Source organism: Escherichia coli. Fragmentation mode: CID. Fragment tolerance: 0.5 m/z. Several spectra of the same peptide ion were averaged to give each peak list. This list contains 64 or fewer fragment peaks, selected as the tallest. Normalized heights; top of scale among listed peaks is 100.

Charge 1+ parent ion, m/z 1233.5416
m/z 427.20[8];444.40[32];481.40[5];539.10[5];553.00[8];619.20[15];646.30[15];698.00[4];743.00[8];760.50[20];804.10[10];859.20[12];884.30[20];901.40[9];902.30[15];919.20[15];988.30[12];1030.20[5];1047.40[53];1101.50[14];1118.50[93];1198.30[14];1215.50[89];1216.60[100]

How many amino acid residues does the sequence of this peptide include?
12 residues long.

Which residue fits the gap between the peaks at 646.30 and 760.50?
The peaks are 114.20 apart, matching asparagine (N) with residue mass 114.04.

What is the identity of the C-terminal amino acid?
Lysine, written K.

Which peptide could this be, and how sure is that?
DAGMVNSDEPAK
Reliability: 99%

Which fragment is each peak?
444.40 -> y(4)+, 646.30 -> y(6)+ +SD, 760.50 -> y(7)+ +N, 859.20 -> y(8)+ +V, 1047.40 -> y(10)+ +GM, 1118.50 -> y(11)+ +A, 919.20 -> b(9)+, 1101.50 -> y(11)-NH3+, 901.40 -> b(9)-H2O+, 988.30 -> a(10)+, 1215.50 -> precursor-H2O+, 1216.60 -> precursor-NH3+

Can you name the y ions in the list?
y4, y6, y7, y8, y10 and y11.

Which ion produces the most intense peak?
m/z 1216.60 is due to precursor-NH3+, that is, the whole peptide after loss of ammonia.